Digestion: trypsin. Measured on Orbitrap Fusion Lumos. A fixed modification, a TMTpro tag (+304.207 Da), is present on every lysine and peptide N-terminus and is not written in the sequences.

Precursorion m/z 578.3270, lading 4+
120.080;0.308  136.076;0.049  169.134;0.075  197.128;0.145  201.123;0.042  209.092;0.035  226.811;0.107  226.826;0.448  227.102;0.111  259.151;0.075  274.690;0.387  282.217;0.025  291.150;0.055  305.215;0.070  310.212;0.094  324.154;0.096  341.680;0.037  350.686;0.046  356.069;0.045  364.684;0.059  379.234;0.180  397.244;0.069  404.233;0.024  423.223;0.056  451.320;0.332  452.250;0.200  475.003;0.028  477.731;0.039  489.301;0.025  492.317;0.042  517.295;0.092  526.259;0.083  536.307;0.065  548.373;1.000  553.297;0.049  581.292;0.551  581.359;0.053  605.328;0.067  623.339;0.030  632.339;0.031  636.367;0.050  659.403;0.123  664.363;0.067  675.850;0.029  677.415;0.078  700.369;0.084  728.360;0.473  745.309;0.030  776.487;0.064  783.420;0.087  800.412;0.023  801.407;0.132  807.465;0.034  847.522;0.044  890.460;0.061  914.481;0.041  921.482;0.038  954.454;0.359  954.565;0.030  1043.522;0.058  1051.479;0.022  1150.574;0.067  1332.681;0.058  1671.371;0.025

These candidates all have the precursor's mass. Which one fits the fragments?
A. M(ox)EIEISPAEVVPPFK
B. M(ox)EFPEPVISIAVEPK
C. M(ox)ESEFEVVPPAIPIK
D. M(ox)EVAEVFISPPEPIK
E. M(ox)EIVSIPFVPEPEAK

Select B (M(ox)EFPEPVISIAVEPK).

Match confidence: 99%
Peak assignments: 451.320 is y1 +K, 548.373 is y2 +P, 274.690 is y2++, 677.415 is y3 +E, 776.487 is y4 +V, 847.522 is y5 +A, 452.250 is b1 +M(ox), 581.292 is b2 +E, 728.360 is b3 +F, 954.454 is b5 +PE, 1150.574 is b7 +PV, 659.403 is y3-H2O, 517.295 is b2-CH4SO, 664.363 is b3-CH4SO, 890.460 is b5-CH4SO, 1332.681 is b9-H2O, 553.297 is a2, 700.369 is a3, 169.134 is int PV-CO, 197.128 is int PV, 201.123 is int IS, 209.092 is int PE-H2O, 227.102 is int PE, 310.212 is int PVI, 324.154 is int PEP, 397.244 is int PVIS, 423.223 is int PEPV, 536.307 is int PEPVI, 623.339 is int PEPVIS, 120.080 is immonium F, 305.215 is cleaved tag